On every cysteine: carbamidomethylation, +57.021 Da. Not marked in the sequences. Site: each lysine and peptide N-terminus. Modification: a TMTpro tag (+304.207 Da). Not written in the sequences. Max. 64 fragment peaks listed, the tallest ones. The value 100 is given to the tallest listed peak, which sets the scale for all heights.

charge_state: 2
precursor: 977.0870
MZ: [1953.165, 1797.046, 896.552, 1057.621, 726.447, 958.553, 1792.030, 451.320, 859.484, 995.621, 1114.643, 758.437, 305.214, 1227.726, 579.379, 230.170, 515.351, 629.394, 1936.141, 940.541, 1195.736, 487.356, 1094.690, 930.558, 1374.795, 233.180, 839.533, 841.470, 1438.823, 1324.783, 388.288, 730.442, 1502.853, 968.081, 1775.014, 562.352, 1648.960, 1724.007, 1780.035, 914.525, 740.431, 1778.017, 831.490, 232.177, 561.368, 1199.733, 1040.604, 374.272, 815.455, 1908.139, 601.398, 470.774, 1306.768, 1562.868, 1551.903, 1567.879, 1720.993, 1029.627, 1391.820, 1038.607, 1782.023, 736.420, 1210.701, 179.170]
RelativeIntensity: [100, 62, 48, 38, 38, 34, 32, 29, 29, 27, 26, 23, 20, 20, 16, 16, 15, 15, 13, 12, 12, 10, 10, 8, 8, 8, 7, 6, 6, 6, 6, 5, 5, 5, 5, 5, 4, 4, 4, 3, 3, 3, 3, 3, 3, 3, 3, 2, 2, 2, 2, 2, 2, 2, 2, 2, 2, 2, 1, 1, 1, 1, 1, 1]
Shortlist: {"PLNETVVGIFQK": "about even, 55%", "PLNETVVGLFQK": "about even, 40%"}
Fragment assignments (first sequence):
451.320: y1
579.379: y2
726.447: y3
839.533: y4
896.552: y5
995.621: y6
1094.690: y7
1195.736: y8
1324.783: y9
1438.823: y10
1551.903: y11
515.351: b2
629.394: b3
758.437: b4
859.484: b5
958.553: b6
1057.621: b7
1114.643: b8
1227.726: b9
1374.795: b10
1502.853: b11
561.368: y2-H2O
562.352: y2-NH3
1306.768: y9-H2O
740.431: b4-H2O
841.470: b5-H2O
940.541: b6-H2O
1040.604: b7-NH3
1210.701: b9-NH3
374.272: a1
487.356: a2
601.398: a3
730.442: a4
831.490: a5
930.558: a6
1029.627: a7
1199.733: a9
968.081: prec-H2O^2+
1953.165: prec
305.214: whole tag

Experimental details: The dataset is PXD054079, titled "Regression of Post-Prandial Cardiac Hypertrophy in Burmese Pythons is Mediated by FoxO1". Taxon: Python bivittatus. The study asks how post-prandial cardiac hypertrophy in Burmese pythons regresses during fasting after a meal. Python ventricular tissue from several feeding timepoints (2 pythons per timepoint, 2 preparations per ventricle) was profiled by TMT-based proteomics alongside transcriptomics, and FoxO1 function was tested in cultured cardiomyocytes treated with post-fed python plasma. Recorded for this sample: material: heart ventricle tissue; mixed: pooled feeding timepoints (TMT multiplex). Proteins were subjected to digestion with trypsin. Instrument for these spectra: Q Exactive HF-X. Note that fragments of known charge are reported as if singly charged.